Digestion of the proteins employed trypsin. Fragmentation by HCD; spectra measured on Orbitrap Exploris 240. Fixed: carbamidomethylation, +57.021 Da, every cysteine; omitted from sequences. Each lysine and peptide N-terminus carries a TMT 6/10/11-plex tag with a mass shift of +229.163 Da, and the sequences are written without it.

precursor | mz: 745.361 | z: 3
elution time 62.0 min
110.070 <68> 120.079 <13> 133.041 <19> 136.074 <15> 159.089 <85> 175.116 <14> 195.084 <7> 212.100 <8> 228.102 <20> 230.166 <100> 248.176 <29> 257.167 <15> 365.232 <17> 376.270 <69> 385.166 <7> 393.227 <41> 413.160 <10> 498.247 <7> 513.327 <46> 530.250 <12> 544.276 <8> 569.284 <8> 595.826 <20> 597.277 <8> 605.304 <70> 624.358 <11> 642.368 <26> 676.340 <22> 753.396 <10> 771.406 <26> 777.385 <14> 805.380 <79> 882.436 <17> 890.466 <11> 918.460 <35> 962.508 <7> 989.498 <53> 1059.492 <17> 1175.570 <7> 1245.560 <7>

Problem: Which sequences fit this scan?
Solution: YPN(+0.98)AELAWCQEEHK
Confidence: 98%

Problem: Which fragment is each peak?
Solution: 230.166: cleaved tag, 159.089: immonium W, 805.380: b5, 605.304: b3, 376.270: y1, 110.070: immonium H, 989.498: b7, 513.327: y2, 393.227: b1, 918.460: b6, 642.368: y3, 771.406: y4, 676.340: b4, 133.041: immonium C(cam), 1059.492: y6, 882.436: y5-17, 365.232: a1, 136.074: immonium Y, 257.167: y2^2, 777.385: a5, 530.250: y6^2, 624.358: y3-18, 890.466: a6, 753.396: y4-18, 413.160: PN(+0.98)AE internal, 597.277: PN(+0.98)AELA internal, 1245.560: y7, 1175.570: b8

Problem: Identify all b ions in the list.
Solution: b1, b3, b4, b5, b6, b7 and b8.

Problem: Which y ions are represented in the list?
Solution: y1, y2, y3, y4, y6 and y7.